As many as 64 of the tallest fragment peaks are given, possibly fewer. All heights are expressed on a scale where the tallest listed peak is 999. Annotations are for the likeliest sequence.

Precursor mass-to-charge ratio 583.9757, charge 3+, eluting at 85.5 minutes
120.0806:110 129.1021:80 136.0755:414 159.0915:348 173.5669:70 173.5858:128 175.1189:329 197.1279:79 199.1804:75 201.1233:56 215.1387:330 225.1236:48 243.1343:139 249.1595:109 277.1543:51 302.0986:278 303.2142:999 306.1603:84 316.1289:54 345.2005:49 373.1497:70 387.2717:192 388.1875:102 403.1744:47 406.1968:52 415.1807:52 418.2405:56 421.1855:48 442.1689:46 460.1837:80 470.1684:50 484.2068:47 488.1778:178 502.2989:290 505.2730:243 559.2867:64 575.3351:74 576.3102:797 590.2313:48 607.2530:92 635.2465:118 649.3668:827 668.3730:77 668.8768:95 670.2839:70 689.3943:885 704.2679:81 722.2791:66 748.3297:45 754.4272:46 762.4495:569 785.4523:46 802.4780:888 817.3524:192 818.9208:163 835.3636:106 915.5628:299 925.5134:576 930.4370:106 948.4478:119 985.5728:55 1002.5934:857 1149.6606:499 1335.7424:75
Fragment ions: y2 303.21 | y7 802.48 | y6 689.39 | y9 1002.59 | y5 576.31 | y10 1149.66 | imm(W) 159.09 | y1 175.12 | y8 915.56 | internal N(deam)GE 302.10 | y4 505.27 | b7-H2O 817.35 | internal N(deam)GEW 488.18 | y14++ 818.92 | b8 948.45 | imm(F) 120.08 | b8-H2O 930.44 | b7 835.36 | y11++ iso1 668.88 | y11++ 668.37 | y11 1335.74 | y10++ 575.34 | internal GEW 373.15 | y5-NH3 559.29 | a2 201.12 | y3 418.24 | y9-NH3 985.57 | internal EW 316.13 | b4 415.18 | y6++ 345.20 | internal WFS 421.19 | internal WFS-H2O 403.17 | y7-NH3 785.45 | b6 748.33
Proposed sequence: IN(deam)GEWFSILLASDKR (prob. 0.98)
Modifications: deamidation on N2; Chemical formula: C80H124N20O24; Precursor mass error: -2.5 ppm; Explained intensity: 63%; Protein match: Major urinary protein 4 (Mup4, P11590); Position in protein: 31-45; Neutral mass: 1748.905 Da; Residues whose order the peaks leave open: N2-E4

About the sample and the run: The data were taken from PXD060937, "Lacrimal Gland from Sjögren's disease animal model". Material from Mus musculus was analysed. Experimental condition: material: lacrimal gland; strain: BALB/c; health: healthy control; time: 38 weeks of age; extract: urea lysate, S-Trap tryptic digest. Digestion enzyme: trypsin. Acquired on Orbitrap Fusion ETD with HCD.